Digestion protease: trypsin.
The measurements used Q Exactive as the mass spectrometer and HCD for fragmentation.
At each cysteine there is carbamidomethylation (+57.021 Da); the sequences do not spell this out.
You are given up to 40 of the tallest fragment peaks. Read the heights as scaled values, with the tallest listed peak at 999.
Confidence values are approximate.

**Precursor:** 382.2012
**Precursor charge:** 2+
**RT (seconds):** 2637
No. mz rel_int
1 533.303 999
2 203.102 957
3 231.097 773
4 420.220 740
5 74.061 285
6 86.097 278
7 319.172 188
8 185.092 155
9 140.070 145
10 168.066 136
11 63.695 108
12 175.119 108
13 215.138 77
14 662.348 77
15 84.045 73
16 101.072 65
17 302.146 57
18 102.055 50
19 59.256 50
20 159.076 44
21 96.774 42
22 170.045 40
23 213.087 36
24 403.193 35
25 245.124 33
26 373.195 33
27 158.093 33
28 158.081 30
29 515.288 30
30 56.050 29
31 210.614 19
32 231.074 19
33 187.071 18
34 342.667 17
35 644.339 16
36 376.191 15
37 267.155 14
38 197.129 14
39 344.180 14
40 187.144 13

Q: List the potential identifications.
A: TEITGSR [99%]

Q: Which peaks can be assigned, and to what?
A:
74.061	a1
84.045	Imm-E-H2O
86.097	Imm-L/I
102.055	Imm-E
158.093	y1-NH3
159.076	internal TG
175.119	y1
187.144	internal IT-CO
197.129	internal IT-H2O
203.102	a2
210.614	y4++
213.087	b2-H2O
215.138	internal IT
231.097	b2
245.124	y2-NH3
267.155	y5++
302.146	y3-NH3
319.172	y3
344.180	b3
373.195	precursor-H2O++
403.193	y4-NH3
420.220	y4
515.288	y5-H2O
533.303	y5
644.339	y6-H2O
662.348	y6

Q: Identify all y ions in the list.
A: y1, y3, y4, y5 and y6.

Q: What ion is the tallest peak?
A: m/z 533.303: y5, the last 5 residues (ITGSR), charge 1+.

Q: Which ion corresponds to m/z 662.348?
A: For m/z 662.348, the assignment is y6: the last 6 residues (EITGSR), charge 1+.